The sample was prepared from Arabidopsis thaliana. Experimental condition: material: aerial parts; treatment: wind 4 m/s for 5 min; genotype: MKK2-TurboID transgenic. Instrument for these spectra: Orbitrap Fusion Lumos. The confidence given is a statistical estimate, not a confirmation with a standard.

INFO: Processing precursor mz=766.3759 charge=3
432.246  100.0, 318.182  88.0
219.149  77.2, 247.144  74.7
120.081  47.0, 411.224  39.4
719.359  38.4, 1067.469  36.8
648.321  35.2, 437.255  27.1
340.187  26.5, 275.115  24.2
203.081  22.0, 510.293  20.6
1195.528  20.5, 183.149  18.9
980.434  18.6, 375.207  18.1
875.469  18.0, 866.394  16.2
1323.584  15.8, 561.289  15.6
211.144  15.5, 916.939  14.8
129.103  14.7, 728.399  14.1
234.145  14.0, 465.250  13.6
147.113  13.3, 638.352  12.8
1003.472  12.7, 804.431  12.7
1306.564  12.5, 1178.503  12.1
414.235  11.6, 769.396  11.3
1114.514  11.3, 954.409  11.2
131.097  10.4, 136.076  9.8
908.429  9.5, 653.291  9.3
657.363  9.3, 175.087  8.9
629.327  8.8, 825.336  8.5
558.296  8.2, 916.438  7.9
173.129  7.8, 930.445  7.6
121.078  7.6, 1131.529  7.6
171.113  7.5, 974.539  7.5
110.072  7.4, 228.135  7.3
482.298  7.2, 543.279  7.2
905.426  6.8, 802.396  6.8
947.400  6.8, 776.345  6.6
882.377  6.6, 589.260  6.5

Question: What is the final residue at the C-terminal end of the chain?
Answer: Residue: lysine (K).

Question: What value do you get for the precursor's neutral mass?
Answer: From (m/z − 1.00728) × 3 we get 2296.106 Da.

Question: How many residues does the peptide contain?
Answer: Number of residues: 21.

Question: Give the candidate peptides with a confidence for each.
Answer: FVAFPIEAVQQSNM(+15.99)ASEPTSK
Chance of being right: 0.99
Other possibilities: none in contention

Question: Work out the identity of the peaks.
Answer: 120.08 imm. F, 129.10 y1-H2O, 147.11 y1, 171.11 int. VA, 183.15 int. PI-CO, 211.14 int. PI, 219.15 a2, 228.14 int. VQ, 234.15 y2, 247.14 b2, 318.18 b3, 340.19 int. PIE, 411.22 int. PIEA, 414.24 y4-H2O, 432.25 y4, 437.26 a4, 465.25 b4, 510.29 int. PIEAV, 543.28 y5-H2O, 561.29 y5, 589.26 y11-H2O 2+, 638.35 int. PIEAVQ, 648.32 y6, 653.29 y12-H2O 2+, 719.36 y7, 802.40 y8-CH4SO, 804.43 b7, 866.39 y8, 875.47 b8, 908.43 y17-NH3 2+, 916.44 y9-CH4SO, 916.94 y17 2+, 974.54 b9, 980.43 y9, 1003.47 y10-CH4SO, 1067.47 y10, 1131.53 y11-CH4SO, 1178.50 y11-NH3, 1195.53 y11, 1306.56 y12-NH3, 1323.58 y12

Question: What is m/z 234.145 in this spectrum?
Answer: That peak, m/z 234.145, is y2: the last 2 residues (SK), charge 1+.